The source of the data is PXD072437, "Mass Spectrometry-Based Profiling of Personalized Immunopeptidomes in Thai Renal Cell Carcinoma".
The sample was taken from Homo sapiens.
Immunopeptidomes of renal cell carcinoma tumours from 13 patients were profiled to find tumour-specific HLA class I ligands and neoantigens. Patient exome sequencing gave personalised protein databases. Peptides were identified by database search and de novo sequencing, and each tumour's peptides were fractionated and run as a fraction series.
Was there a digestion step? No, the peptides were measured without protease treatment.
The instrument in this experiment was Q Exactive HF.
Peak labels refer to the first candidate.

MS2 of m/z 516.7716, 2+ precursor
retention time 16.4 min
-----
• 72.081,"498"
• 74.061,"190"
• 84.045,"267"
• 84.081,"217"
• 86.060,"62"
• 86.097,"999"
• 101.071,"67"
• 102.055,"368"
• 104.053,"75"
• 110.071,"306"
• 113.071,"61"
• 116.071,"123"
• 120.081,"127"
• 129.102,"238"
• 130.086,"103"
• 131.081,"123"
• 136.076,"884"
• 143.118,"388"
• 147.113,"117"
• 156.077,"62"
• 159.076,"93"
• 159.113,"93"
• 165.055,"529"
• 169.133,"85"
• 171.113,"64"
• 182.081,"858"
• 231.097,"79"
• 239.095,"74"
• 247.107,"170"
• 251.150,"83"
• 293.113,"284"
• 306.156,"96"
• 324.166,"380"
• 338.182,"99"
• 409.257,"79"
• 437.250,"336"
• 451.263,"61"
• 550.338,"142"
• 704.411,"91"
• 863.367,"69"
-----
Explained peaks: 182.08 is y1 | 324.17 is b3 | 437.25 is b4 | 550.34 is b5 | 293.11 is y2-H2O | 306.16 is b3-H2O | 704.41 is b7-H2O | 159.11 is a2 | 409.26 is a4 | 231.10 is internal TE | 251.15 is internal HL | 338.18 is internal SHL | 451.26 is internal SHLI | 72.08 is Imm-V | 74.06 is Imm-T | 84.05 is Imm-E-H2O | 86.10 is Imm-L/I | 102.06 is Imm-E | 110.07 is Imm-H | 136.08 is Imm-Y
Suggested sequence: VSHLIATEY - 98%
Modifications: none | Calculated monoisotopic mass: 1031.5288 Da | Precursor mass error: -0.1 ppm | Share of listed intensity explained: 69% | Protein's organism: Homo sapiens | Measured neutral mass: 1031.529 Da | Residues the ladder does not order: V1-H3, A6-E8